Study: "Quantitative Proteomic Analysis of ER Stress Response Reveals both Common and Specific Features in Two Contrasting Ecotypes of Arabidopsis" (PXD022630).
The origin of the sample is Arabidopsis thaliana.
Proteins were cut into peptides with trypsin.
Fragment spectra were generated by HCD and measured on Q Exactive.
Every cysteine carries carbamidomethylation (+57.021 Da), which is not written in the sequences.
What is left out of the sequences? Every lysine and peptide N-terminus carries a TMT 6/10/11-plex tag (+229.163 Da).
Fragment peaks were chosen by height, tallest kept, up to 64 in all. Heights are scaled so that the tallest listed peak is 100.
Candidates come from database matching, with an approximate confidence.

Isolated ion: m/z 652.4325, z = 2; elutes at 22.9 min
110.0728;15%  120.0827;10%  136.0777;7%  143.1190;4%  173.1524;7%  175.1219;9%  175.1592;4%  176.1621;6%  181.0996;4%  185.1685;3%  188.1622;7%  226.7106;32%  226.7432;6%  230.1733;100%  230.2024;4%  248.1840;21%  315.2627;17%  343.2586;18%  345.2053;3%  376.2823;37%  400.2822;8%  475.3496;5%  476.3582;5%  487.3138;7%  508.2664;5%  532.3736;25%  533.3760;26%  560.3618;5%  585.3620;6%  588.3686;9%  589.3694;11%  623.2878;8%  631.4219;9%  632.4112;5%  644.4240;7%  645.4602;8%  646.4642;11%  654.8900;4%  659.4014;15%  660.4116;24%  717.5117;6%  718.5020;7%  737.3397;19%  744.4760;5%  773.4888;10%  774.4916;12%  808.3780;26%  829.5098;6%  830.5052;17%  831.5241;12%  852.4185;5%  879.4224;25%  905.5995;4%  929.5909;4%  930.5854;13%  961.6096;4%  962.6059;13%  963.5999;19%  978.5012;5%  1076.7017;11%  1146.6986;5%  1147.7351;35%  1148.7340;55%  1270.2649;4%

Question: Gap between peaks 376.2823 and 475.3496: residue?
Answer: They sit 99.0673 apart, and that matches valine (V) (residue mass 99.0684).

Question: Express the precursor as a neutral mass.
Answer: (m/z − 1.00728) × 2 = 1302.850 Da.

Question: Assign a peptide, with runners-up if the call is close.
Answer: {"LGSTAIGVK": "99%"}

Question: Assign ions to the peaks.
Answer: whole tag (230.1733) | a_1 (315.2627) | b_1 (343.2586) | y_1 (376.2823) | b_2 (400.2822) | y_2 (475.3496) | b_3 (487.3138) | y_3 (532.3736) | a_4 (560.3618) | b_4 (588.3686) | y_4 (645.4602) | b_5 (659.4014) | b_7 (829.5098) | y_8 (961.6096)

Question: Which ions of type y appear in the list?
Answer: y1, y2, y3, y4 and y8.

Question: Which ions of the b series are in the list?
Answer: b1, b2, b3, b4, b5 and b7.

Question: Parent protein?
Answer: Proteasome subunit alpha type-5-A (PAE1, O81149), residues 33 to 41 (not unique: other genes encoding it, 3).

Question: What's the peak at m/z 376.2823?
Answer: What appears at m/z 376.2823 is y_1, namely the last residue (K), charge 1+.